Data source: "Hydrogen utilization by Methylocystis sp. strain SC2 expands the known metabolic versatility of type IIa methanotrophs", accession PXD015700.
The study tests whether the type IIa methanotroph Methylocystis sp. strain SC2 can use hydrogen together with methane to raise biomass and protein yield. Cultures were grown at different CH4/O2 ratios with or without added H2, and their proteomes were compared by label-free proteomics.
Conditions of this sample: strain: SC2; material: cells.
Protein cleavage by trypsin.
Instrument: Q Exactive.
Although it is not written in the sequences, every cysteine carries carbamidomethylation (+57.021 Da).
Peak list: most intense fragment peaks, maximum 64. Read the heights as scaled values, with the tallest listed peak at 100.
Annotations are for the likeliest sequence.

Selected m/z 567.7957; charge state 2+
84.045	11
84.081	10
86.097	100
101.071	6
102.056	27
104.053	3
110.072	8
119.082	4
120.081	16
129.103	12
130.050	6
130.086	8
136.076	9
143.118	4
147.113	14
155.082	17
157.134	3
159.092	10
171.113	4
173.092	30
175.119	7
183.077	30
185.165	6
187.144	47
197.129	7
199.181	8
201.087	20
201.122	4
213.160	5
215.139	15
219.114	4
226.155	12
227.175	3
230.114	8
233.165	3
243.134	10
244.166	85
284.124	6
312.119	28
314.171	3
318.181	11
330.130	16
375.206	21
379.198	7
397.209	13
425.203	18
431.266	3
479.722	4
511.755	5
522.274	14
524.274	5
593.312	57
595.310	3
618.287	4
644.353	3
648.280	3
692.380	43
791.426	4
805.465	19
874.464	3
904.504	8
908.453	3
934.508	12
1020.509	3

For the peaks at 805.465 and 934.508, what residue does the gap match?
Measured gap 129.043 versus residue mass 129.043: a match to glutamate (E).

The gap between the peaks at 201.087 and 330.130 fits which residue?
The residue mass of glutamate (E) is 129.043, which matches the gap of 129.043.

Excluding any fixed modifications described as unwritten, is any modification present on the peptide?
No.

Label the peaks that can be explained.
y1 +K 147.113; y2 +P 244.166; y3 +M 375.206; y4 +F 522.274; y5 +A 593.312; y6 +V 692.380; y7 +L 805.465; y8 +E 934.508; b2 +EA 201.087; b3 +E 330.130; y1-18 129.103; y1-17 130.086; y2-18 226.155; b2-18 183.077; b3-18 312.119; b4-18 425.203; b5-18 524.274; b6-18 595.310; a1 102.056; a2 173.092; internal VA-28 143.118; internal VA 171.113; internal LV-28 185.165; internal LV 213.160; internal EL-28 215.139; internal AF 219.114; internal EL 243.134; internal AEL 314.171; internal VAF 318.181; internal LVAF 431.266; Imm-E-18 84.045; Imm-K-17 84.081; Imm-L/I 86.097; Imm-M 104.053; Imm-F 120.081

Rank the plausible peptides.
{"EAELVAFMPK": "firm"}